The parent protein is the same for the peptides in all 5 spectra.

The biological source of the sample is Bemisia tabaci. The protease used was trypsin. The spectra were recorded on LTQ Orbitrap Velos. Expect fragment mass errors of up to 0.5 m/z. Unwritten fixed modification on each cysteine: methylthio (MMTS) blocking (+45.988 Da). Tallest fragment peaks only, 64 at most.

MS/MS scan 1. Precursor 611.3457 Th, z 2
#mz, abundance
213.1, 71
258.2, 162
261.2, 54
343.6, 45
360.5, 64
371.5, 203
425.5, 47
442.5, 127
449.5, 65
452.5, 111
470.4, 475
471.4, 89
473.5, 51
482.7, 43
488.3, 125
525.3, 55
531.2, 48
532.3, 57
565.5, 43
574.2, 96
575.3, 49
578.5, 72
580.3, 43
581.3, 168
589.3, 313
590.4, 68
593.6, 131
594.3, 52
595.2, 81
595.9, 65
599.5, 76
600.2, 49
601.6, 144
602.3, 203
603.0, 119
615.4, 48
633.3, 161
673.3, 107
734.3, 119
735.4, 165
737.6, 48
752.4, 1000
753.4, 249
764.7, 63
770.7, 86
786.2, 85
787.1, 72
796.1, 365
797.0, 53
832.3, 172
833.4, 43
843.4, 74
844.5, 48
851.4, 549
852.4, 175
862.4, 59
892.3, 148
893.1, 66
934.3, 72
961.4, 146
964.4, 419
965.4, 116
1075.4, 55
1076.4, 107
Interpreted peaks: {"y2": 261.2, "y4": 488.3, "y5": 589.3, "y6": 752.4, "y7": 851.4, "y8": 964.4, "y9^2": 532.3, "b3": 258.2, "b6": 633.3, "b7": 734.3, "b8": 862.4, "b9": 961.4, "b10": 1075.4, "b6-H2O": 615.4, "b5 or y4-H2O": 470.4, "p-H2O^2": 602.3, "y5+i": 590.4, "y6+i": 753.4, "y7+i": 852.4, "y8+i": 965.4}
Match: TGVLVYTQVNK, near certain

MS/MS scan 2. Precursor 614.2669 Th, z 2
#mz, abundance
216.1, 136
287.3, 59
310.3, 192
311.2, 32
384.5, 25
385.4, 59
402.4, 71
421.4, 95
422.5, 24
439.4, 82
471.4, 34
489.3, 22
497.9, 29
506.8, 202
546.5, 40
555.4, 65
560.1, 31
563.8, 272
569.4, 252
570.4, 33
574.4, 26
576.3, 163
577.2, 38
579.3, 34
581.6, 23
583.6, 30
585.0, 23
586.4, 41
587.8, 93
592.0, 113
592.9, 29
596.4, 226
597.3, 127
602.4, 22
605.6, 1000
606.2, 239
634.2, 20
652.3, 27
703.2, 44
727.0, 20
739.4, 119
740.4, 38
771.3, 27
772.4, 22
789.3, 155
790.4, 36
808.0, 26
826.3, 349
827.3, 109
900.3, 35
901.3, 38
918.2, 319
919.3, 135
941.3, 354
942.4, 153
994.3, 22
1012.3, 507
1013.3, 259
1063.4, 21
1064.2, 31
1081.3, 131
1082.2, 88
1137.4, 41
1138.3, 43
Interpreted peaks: {"y2": 310.3, "y3": 439.4, "y4": 576.3, "y5": 739.4, "y6": 826.3, "y7": 941.3, "y8": 1012.3, "y8^2": 506.8, "y9^2": 563.8, "b2": 216.1, "b3": 287.3, "b5": 489.3, "b6": 652.3, "b7": 789.3, "b8": 918.2, "b9": 1081.3, "y8-H2O": 994.3, "b6-H2O": 634.2, "b7-H2O": 771.3, "b8-H2O": 900.3, "b8-NH3": 901.3, "b9-H2O": 1063.4, "b9-NH3": 1064.2, "p-H2O^2": 605.6, "y4+i": 577.2, "y5+i": 740.4, "b7+i": 790.4, "y6+i": 827.3, "b8+i": 919.3, "y7+i": 942.4, "y8+i": 1013.3, "b9+i": 1082.2}
Match: TNADSYHEYK, near certain

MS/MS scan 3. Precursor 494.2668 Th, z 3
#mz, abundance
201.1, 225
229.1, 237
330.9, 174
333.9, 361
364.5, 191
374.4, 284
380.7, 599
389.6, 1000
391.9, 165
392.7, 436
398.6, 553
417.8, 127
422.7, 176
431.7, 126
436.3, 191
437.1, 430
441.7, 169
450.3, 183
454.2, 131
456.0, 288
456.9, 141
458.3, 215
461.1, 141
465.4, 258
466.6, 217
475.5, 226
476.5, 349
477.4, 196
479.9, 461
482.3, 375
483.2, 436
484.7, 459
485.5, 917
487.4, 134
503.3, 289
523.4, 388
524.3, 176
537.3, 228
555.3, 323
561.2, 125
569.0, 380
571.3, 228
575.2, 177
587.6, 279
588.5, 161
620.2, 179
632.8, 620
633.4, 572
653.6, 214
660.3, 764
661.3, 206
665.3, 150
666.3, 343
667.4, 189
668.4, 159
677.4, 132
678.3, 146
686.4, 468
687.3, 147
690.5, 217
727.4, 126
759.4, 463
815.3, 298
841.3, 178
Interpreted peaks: {"y4": 503.3, "y5": 666.3, "y6^2": 398.6, "y7^2": 456.0, "y9^2": 569.0, "y10^2": 632.8, "y11^2": 690.5, "b4": 458.3, "b5": 571.3, "b6": 686.4, "b7": 815.3, "y5+i": 667.4, "b6+i": 687.3}
Match: TDKLIDEYEVKK, near certain

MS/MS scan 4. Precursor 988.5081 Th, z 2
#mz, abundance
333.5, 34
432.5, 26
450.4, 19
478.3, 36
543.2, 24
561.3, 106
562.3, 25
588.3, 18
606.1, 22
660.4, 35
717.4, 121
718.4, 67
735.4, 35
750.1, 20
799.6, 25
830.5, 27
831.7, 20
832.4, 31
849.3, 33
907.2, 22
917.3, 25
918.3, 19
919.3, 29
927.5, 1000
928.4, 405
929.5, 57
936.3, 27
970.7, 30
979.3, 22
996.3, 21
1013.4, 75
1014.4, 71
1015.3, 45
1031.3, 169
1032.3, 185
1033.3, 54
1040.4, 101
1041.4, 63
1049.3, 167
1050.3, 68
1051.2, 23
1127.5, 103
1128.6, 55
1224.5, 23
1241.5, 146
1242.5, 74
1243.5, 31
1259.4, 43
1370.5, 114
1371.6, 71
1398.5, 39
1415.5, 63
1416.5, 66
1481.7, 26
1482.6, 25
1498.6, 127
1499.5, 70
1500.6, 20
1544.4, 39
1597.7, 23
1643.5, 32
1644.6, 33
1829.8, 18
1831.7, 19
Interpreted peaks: {"y4": 561.3, "y5": 660.4, "y6": 717.4, "y7": 830.5, "y8": 927.5, "y9": 1040.4, "y10": 1127.5, "y11": 1241.5, "y12": 1370.5, "y13": 1498.6, "y14": 1597.7, "y16": 1831.7, "b6": 606.1, "b7": 735.4, "b8": 849.3, "b9": 936.3, "b10": 1049.3, "b12": 1259.4, "b14": 1415.5, "b15": 1544.4, "b16": 1643.5, "b17": 1829.8, "y4-H2O": 543.2, "y11-NH3": 1224.5, "y13-NH3": 1481.7, "b8-NH3": 832.4, "b9-NH3": 919.3, "b10-H2O": 1031.3, "b10-NH3": 1032.3, "b14-NH3": 1398.5, "p-H2O^2": 979.3, "y4+i": 562.3, "y6+i": 718.4, "y8+i": 928.4, "b10-NH3+i": 1033.3, "y9+i": 1041.4, "b10+i": 1050.3, "y10+i": 1128.6, "y12+i": 1371.6, "b14+i": 1416.5, "y13-NH3+i": 1482.6, "y13+i": 1499.5, "b16+i": 1644.6}
Match: SGSFVQENSLPLGVEVWK, near certain

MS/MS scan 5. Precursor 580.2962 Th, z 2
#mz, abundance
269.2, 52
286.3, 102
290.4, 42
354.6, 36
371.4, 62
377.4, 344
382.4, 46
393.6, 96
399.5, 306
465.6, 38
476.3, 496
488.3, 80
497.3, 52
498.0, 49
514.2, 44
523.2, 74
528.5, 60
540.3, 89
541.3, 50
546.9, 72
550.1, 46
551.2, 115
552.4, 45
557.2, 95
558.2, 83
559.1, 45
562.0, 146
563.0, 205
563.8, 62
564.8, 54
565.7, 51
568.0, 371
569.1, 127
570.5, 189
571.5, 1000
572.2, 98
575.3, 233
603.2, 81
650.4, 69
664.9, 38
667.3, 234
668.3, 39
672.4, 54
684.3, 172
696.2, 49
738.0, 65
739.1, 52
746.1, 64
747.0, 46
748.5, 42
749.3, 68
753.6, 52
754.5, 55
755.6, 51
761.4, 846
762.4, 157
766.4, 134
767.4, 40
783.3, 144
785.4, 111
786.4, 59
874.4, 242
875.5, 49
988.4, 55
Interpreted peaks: {"y3": 377.4, "y4": 476.3, "y5": 575.3, "y6": 761.4, "y7": 874.4, "y8": 988.4, "b3": 286.3, "b4": 399.5, "b6": 684.3, "b7": 783.3, "b3-NH3": 269.2, "b6-NH3": 667.3, "b7-NH3": 766.4, "y5-H2O or a5": 557.2, "p-H2O^2": 571.5, "b6-NH3+i": 668.3, "y6+i": 762.4, "b7-NH3+i": 767.4, "y7+i": 875.5}
Match: NGNLWVVSDR, near certain

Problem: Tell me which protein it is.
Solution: Uncharacterized protein (BEMITA_LOCUS8219, A0A9P0AC38).

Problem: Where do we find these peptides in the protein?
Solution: SGSFVQENSLPLGVEVWK (52-69), TDKLIDEYEVKK (164-175), TNADSYHEYK (289-298), TGVLVYTQVNK (318-328), NGNLWVVSDR (369-378).

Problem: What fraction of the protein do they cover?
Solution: Residues covered: 61; residues in the protein: 413; coverage: 15%.